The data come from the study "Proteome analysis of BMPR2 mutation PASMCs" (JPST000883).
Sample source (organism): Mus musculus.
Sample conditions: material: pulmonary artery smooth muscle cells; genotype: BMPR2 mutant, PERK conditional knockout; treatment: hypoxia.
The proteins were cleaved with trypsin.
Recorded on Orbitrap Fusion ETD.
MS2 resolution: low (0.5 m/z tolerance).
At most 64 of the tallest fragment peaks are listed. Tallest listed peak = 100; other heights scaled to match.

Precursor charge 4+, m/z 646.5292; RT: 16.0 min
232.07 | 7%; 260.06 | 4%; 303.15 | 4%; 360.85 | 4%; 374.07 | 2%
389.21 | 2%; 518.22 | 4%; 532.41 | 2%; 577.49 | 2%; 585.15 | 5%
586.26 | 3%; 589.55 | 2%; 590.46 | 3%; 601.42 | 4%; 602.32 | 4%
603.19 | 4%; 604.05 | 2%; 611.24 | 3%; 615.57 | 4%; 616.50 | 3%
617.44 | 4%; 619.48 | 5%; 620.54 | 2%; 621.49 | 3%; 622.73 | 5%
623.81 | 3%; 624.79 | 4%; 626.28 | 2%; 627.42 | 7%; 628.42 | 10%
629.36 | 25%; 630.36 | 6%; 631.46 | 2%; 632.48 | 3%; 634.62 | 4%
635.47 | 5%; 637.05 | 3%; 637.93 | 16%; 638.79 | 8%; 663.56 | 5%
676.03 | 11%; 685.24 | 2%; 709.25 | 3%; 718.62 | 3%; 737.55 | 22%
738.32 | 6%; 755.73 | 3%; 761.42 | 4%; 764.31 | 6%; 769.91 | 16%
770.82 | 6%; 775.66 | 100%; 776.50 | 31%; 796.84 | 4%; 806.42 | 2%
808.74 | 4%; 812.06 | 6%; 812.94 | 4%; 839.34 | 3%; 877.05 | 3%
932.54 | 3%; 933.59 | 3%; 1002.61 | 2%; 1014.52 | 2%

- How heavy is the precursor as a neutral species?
  From (m/z − 1.00728) × 4 we get 2582.088 Da.

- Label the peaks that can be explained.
  303.15,y2 +QR
663.56,y11^2+
676.03,y16^3+
737.55,y18^3+ +GQ
775.66,y19^3+ +N
260.06,b2 +C[Carbamidomethyl]V
374.07,b3 +N
232.07,a2

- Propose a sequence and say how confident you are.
  C[Carbamidomethyl]VNGQC[Carbamidomethyl]IC[Carbamidomethyl]HEGFTGKDC[Carbamidomethyl]KEQR [99%]

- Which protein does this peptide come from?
  Tenascin (Tnc, Q80YX1), residues 542 to 562.

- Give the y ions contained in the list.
  y2, y11, y16, y18 and y19.

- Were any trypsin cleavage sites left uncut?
  Cleavage did not occur after K15 and K18; the total is 2.